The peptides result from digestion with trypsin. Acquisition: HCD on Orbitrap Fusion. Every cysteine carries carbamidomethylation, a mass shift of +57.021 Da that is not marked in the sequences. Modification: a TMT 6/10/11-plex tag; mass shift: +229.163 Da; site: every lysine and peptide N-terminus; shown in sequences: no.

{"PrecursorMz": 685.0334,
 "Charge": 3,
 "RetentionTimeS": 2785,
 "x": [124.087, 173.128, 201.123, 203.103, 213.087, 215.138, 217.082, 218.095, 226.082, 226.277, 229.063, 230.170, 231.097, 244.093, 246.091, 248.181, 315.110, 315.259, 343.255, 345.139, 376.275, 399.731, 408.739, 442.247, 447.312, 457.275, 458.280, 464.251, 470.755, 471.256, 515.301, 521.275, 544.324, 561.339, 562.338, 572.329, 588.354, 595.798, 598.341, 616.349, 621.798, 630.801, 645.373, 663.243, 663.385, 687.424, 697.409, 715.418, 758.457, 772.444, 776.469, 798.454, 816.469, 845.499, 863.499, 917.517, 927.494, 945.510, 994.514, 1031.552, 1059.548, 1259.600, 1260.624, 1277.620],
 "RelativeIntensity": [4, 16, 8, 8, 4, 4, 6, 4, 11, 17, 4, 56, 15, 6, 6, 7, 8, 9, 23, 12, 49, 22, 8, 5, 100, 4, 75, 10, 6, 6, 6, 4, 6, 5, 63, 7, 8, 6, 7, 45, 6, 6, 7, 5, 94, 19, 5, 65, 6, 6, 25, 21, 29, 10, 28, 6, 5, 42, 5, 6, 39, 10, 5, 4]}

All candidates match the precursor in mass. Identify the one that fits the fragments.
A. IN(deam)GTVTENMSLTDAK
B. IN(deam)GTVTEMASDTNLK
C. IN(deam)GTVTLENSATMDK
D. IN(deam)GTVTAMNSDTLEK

Choice A, IN(deam)GTVTENMSLTDAK. Matched b and y ions by option: 15 for A, 8 for B, 7 for C and 7 for D.

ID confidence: very strong
Marked peaks:
376.28	y1+
447.31	y2+
562.34	y3+
663.39	y4+
776.47	y5+
863.50	y6+
343.26	b1+
458.28	b2+
515.30	b3+
616.35	b4+
715.42	b5+
816.47	b6+
945.51	b7+
1059.55	b8+
1277.62	b10+
544.32	y3-H2O+
645.37	y4-H2O+
758.46	y5-H2O+
845.50	y6-H2O+
598.34	b4-H2O+
697.41	b5-H2O+
798.45	b6-H2O+
927.49	b7-H2O+
1259.60	b10-H2O+
315.26	a1+
588.35	a4+
687.42	a5+
917.52	a7+
1031.55	a8+
173.13	internal-TV-CO
201.12	internal-TV
203.10	internal-TE-CO
213.09	internal-TE-H2O
215.14	internal-LT
217.08	internal-TD
218.10	internal-NM-CO
226.08	internal-EN-H2O
231.10	internal-TE
244.09	internal-EN
246.09	internal-NM
345.14	internal-TEN
230.17	intact tag